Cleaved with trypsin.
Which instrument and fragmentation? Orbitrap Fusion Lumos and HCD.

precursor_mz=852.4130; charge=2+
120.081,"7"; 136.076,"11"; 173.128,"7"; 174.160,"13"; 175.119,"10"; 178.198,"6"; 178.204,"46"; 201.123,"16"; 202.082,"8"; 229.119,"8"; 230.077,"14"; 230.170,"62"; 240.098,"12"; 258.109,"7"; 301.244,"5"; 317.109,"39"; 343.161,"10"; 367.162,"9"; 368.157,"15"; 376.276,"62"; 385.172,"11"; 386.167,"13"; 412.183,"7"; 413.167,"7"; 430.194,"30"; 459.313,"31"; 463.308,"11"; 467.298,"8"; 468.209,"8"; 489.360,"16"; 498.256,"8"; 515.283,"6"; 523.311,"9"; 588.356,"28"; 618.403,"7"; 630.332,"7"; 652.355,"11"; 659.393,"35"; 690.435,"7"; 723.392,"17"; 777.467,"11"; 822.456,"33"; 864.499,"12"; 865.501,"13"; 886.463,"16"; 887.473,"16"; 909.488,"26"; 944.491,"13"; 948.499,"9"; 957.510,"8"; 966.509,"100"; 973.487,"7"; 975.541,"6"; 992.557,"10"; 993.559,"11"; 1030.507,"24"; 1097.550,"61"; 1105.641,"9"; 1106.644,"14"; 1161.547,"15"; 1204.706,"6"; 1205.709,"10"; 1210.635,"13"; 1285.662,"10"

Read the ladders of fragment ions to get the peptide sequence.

The neutral mass calculated from the precursor m/z 852.4130 and charge 2+ is 1702.811 Da.

The y ions, taken from the C-terminus, build up from water plus a proton (19.018):
y1 376.276: +357.258 = K(+229.16)
y2 523.311: +147.035 = M(+15.99)
y3 652.355: +129.044 = E
y4 723.392: +71.037 = A
y5 886.463: +163.071 = Y
y6 973.487: +87.024 = S
y7 1030.507: +57.020 = G
y8 1161.547: +131.040 = M
Between the last y ion and the whole peptide (MH+): 542.27 = a stretch that the mass alone does not identify

Take a proton (1.007) as the start and read the b series from the N-terminus:
b2 201.123: +200.116 = tentatively L/I + S, or T + V, order unknown
b4 430.194: +229.071 = tentatively D + N, order unknown

Across the two ladders, b 430.194 to the complement of y 1161.547: 113.09 = L/I

From these steps alone: {200.116}{229.071}LMGSYAEM(ox)K(tmt). Any L could be I.

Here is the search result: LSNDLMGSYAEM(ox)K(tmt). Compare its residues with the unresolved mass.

200.116: LS, 200.116 by calculation
229.071: ND, 229.070 by calculation
The peptide's calculated mass is 1702.811 Da.

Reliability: 99%
What each peak is: 376.276 = y(1) | 523.311 = y(2) | 652.355 = y(3) | 723.392 = y(4) | 886.463 = y(5) | 973.487 = y(6) | 1030.507 = y(7) | 1161.547 = y(8) | 201.123 = b(2) | 430.194 = b(4) | 459.313 = y(2)-CH4SO | 588.356 = y(3)-CH4SO | 659.393 = y(4)-CH4SO | 822.456 = y(5)-CH4SO | 909.488 = y(6)-CH4SO | 966.509 = y(7)-CH4SO | 1097.550 = y(8)-CH4SO | 1210.635 = y(9)-CH4SO | 412.183 = b(4)-H2O | 413.167 = b(4)-NH3 | 173.128 = a(2) | 317.109 = SND internal | 343.161 = NDL internal | 136.076 = imm(Y) | 230.170 = whole tag | 887.473 = y(5) isotope